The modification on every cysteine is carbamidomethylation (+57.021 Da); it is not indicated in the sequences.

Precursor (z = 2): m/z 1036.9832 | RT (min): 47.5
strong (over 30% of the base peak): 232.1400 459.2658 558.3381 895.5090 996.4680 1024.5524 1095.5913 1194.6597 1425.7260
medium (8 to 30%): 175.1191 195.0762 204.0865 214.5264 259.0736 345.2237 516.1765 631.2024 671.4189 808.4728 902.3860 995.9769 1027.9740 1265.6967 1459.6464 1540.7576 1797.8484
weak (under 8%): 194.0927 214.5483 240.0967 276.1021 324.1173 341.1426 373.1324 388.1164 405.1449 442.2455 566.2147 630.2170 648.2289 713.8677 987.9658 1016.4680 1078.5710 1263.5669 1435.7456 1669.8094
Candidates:
  QM[Oxidation]EQDCAVAESHLVNIGR, 99%
Elemental formula: C83H137N27O31S2 | Calculated mass: 2071.9415 Da | Cleavages seen: 16 of 17 | From protein: F-actin-capping protein subunit beta (DPMN_120165, A0A9D4GMS8) | Protein positions: 196-213 | Protein's organism: Dreissena polymorpha
Peak annotations: 1095.5913 (y10), 895.5090 (y8), 459.2658 (y4), 1024.5524 (y9), 1194.6597 (y11), 1425.7260 (y13), 558.3381 (y5), 232.1400 (y2), 1540.7576 (y14), 1265.6967 (y12), 808.4728 (y7), 1027.9740 (precursor-H2O 2+), 671.4189 (y6), 175.1191 (y1), 1797.8484 (y16), 631.2024 (b5-NH3), 259.0736 (b2-NH3), 345.2237 (y3), 516.1765 (b4-NH3), 276.1021 (b2), 648.2289 (b5), 405.1449 (b3), 630.2170 (b5-H2O), 1078.5710 (y10-NH3), 373.1324 (internal EQD), 442.2455 (y4-NH3), 341.1426 (b3-CH4SO), 388.1164 (b3-NH3)

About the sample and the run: Taxonomy: Dreissena polymorpha. Proteins run briefly into SDS-PAGE, excised as a single band, trypsin digested; peptides analysed by LC-MS/MS on a Q Exactive HF. The proteins underwent trypsin digestion.